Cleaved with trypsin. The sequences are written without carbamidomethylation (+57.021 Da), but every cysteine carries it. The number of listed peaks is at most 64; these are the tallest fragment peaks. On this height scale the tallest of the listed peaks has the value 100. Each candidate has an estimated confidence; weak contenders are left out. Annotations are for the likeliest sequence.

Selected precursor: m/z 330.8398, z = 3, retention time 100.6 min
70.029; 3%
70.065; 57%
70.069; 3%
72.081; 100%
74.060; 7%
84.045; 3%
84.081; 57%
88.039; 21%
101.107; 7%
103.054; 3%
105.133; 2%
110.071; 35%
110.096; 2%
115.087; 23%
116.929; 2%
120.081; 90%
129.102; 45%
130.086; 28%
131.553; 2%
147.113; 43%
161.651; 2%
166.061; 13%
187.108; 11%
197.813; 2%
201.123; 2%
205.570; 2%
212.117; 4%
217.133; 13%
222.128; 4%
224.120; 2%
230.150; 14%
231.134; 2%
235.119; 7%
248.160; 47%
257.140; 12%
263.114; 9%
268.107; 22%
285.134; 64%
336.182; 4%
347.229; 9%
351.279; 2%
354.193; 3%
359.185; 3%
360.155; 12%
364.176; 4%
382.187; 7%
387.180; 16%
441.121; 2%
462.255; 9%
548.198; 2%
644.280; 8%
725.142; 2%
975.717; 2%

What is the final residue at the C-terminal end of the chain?
Lysine [K].

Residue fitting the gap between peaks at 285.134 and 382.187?
The residue matching the gap of 97.053 is proline (P), residue mass 97.053.

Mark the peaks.
y1+ = 147.113, y1++ = 74.060, y2+ = 248.160, y3+ = 347.229, y4+ = 462.255, b2+ = 285.134, b3+ = 382.187, b5+ = 644.280, y1-H2O+ = 129.102, y1-NH3+ = 130.086, y2-H2O+ = 230.150, y2-NH3+ = 231.134, b3-H2O+ = 364.176, a2+ = 257.140, a3+ = 354.193, int VT = 201.123, int HP = 235.119, int PFD = 360.155, Imm-P = 70.065, Imm-V = 72.081, Imm-K-NH3 = 84.081, Imm-D = 88.039, Imm-K = 101.107, Imm-H = 110.071, Imm-F = 120.081

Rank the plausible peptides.
* FHPFDVTK (confidence 99%)

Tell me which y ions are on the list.
y1, y2, y3 and y4.